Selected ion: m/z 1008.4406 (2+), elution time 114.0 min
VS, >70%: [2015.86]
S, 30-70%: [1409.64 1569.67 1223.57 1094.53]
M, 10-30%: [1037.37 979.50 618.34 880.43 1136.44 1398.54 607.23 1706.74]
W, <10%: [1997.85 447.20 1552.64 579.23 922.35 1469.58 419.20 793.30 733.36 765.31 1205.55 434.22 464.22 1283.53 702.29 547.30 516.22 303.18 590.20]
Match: (pyro)-QPTHC(cam)WEDVFDAIMGAR
P(correct): 0.99
Modifications: cyclisation to pyroglutamate on the N-terminus and carbamidomethylation on C5 | Chemical formula: C88H126N24O27S2 | Mass error: +0.0 ppm | Intensity explained: 96% | Backbone bonds with an ion: 12 of 16 | Species: Physcomitrium patens | Precursor neutral mass: 2014.867 Da | Residues the ladder does not order: Q1-T3, G15-R17
Peak annotations: 2015.86 = precursor, 1409.64 = y12, 1569.67 = y13, 1223.57 = y11, 1094.53 = y10, 1037.37 = b8, 979.50 = y9, 618.34 = y6, 880.43 = y8, 1136.44 = b9, 1398.54 = b11, 607.23 = b5, 1706.74 = y14, 447.20 = b4, 1552.64 = y13-17, 579.23 = a5, 922.35 = b7, 1469.58 = b12, 419.20 = a4, 793.30 = b6, 733.36 = y7, 765.31 = a6, 1205.55 = y11-18, 434.22 = y4, 547.30 = y5, 303.18 = y3, 590.20 = b5-17

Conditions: Derived from Physcomitrium patens. Proteins were cut into peptides with trypsin. MS instrument: LTQ Orbitrap Velos.